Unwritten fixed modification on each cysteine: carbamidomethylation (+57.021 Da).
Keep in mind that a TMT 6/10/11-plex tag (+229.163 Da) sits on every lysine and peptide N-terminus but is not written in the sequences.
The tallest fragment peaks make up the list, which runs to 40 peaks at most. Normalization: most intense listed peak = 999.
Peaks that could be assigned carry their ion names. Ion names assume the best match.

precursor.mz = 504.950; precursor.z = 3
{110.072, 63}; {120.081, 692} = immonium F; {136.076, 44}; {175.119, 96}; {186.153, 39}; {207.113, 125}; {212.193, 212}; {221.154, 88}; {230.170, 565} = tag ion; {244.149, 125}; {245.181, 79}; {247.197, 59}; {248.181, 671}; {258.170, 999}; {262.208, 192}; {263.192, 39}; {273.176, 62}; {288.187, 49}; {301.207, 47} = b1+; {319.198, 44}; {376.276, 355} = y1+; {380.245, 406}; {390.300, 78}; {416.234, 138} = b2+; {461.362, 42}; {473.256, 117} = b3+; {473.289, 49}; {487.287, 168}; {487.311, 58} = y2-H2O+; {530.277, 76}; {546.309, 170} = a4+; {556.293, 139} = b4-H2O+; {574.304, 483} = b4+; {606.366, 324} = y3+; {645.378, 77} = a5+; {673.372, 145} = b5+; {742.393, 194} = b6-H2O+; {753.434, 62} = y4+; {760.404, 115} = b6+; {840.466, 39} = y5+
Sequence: ADGTVSFTEK
Confidence in the match: 0.99
Modifications: only the fixed ones; Calculated mass: 1511.8237 Da; Protein: Photosystem II extrinsic protein O (psbO, P11472); Residues: 117-126; Taxon: Synechococcus elongatus; Neutral mass: 1511.828 Da; Residues the ladder does not order: T8-E9

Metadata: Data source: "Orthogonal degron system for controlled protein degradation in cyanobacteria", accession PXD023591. organism=Synechococcus elongatus PCC 7942 = FACHB-805. Sample details: strain: PCC 7942; method: TMT labelling, nanoLC-MS/MS Q Exactive HF-X, HCD DDA; mixed conditions: uninduced, 2 h induced, 4 h induced degron system (3 replicates each). Digest: trypsin.